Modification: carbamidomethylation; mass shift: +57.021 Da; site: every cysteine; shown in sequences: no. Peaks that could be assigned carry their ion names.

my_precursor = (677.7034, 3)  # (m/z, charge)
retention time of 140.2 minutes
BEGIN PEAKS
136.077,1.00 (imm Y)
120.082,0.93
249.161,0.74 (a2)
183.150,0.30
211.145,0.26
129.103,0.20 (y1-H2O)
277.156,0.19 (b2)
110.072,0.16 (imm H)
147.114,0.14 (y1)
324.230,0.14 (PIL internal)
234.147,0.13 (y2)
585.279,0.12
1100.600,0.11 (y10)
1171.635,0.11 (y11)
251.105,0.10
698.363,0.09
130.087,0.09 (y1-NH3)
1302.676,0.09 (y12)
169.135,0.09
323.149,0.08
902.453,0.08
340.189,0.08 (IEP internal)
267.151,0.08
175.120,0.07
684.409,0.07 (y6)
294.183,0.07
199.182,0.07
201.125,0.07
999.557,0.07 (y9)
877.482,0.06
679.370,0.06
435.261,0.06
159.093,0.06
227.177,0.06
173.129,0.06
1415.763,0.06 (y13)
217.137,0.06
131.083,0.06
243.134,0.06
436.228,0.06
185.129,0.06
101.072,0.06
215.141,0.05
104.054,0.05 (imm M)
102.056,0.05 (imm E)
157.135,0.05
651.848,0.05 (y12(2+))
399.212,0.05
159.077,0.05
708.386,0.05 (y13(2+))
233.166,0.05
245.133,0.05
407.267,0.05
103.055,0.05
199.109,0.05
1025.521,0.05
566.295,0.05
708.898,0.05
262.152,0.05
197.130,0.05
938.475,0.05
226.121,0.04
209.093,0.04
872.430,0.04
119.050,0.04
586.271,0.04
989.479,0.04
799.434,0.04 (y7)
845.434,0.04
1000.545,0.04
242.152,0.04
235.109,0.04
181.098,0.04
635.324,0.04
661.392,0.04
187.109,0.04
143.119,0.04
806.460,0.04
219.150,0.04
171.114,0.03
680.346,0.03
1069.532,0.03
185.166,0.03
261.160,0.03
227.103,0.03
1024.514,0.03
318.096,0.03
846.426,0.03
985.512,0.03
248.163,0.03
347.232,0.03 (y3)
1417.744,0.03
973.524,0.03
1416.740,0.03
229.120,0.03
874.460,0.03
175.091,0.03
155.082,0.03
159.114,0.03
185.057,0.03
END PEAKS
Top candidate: YIEPILMATSLDHSLISK
Match probability: 99%
Modified residues: none
Precursor mass error: +6.2 ppm
Share of listed intensity explained: 41%
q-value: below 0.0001
Protein's organism: Candida albicans

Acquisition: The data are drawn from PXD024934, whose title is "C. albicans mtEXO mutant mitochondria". Origin (species): Candida albicans. Cleavage enzyme: trypsin. How were the spectra acquired? On LTQ Orbitrap Elite, using HCD.